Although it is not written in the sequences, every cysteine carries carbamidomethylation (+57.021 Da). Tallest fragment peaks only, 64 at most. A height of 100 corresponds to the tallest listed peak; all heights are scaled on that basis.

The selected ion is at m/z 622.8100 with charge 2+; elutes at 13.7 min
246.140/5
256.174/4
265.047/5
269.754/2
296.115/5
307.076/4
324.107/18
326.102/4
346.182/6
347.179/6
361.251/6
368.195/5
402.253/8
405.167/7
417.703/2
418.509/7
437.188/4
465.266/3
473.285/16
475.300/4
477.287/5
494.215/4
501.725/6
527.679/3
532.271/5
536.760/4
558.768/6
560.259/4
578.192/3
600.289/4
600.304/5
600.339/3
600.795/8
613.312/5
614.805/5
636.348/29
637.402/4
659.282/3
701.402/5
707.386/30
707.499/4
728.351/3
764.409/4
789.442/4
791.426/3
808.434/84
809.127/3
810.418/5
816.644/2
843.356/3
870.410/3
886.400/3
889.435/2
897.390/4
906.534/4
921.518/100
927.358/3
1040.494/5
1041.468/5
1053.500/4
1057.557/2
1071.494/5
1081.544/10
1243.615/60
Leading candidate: YCITAYAGGIR
Confidence in the match: high
PTMs: only the fixed ones | Elemental formula: C55H85N15O16S | Theoretical neutral mass: 1243.6019 Da | Share of listed intensity explained: 52% | Bonds covered: 7 of 10
Annotation: 324.107 = b(2), 402.253 = y(4), 437.188 = b(3), 473.285 = y(5), 532.271 = y(10)-H2O^2, 636.348 = y(6), 707.386 = y(7), 808.434 = y(8), 921.518 = y(9), 1081.544 = y(10)

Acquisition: The study asks how the small protein TsrA represses the type III secretion system 2 regulator VtrB in Vibrio parahaemolyticus. His-tagged TsrA on Ni-NTA beads was incubated with bacterial lysate, and a co-purifying band of about 17 kDa was cut from an SDS-PAGE gel and identified by LC-MS/MS. Experimental condition: organism: Vibrio parahaemolyticus; strain: RIMD2210633. The enzyme used for digestion was trypsin.